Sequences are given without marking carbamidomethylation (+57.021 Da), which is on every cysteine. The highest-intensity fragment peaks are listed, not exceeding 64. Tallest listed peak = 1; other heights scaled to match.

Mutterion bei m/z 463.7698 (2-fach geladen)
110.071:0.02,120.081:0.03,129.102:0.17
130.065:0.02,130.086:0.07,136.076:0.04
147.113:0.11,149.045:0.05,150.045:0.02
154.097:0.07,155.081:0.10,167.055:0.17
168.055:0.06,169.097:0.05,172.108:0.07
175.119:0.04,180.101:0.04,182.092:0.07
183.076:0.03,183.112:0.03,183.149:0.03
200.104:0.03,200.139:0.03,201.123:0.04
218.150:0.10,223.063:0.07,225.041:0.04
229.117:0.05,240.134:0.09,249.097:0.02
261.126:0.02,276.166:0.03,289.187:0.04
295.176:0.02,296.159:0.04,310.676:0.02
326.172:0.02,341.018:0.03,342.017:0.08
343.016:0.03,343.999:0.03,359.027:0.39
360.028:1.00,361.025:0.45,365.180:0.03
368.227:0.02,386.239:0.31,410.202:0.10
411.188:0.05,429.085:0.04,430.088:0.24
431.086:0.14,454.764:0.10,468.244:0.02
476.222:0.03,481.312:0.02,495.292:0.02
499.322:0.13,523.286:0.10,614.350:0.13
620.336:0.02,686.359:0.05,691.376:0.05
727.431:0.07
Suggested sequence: QALDLPAAK, 0.99
Theoretical neutral mass: 925.5233 Da; Error: +1.9 ppm; Bond coverage: 7 of 8
Assigned peaks: 386.239 -> y4 | 129.102 -> y1-H2O | 499.322 -> y5 | 614.350 -> y6 | 147.113 -> y1 | 218.150 -> y2 | 410.202 -> b4-H2O | 523.286 -> b5-H2O | 454.764 -> prec-H2O++ | 240.134 -> int. PAA | 130.086 -> y1-NH3 | 172.108 -> a2 | 182.092 -> b2-H2O | 727.431 -> y7 | 411.188 -> b4-NH3 | 691.376 -> b7-H2O | 296.159 -> b3-NH3 | 201.123 -> y2-NH3 | 289.187 -> y3 | 200.104 -> b2 | 183.076 -> b2-NH3 | 200.139 -> y2-H2O | 368.227 -> y4-H2O | 295.176 -> b3-H2O | 620.336 -> b6-H2O | 326.172 -> int. DLP

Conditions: Proteolysis: trypsin. Which instrument and fragmentation? Q Exactive and HCD.